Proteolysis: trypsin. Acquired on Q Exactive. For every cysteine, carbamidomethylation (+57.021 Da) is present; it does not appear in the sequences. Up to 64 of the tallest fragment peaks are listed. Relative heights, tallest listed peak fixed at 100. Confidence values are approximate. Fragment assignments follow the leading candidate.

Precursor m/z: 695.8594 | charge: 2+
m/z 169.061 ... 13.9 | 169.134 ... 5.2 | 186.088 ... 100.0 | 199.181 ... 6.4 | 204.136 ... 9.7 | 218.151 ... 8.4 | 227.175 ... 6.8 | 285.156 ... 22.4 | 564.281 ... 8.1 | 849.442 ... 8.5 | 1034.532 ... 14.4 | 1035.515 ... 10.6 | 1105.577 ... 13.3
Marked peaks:
m/z 204.136: y2
m/z 564.281: y5
m/z 849.442: y8
m/z 1035.515: y10
m/z 186.088: b2
m/z 285.156: b3
m/z 169.061: b2-NH3
Proposed sequence: GQVAGETALCTVGK (confidence 90%)
Modified residues: only the fixed ones | Molecular formula: C57H99N17O21S | Calculated monoisotopic mass: 1389.6922 Da | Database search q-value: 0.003 | Observed mass: 1389.704 Da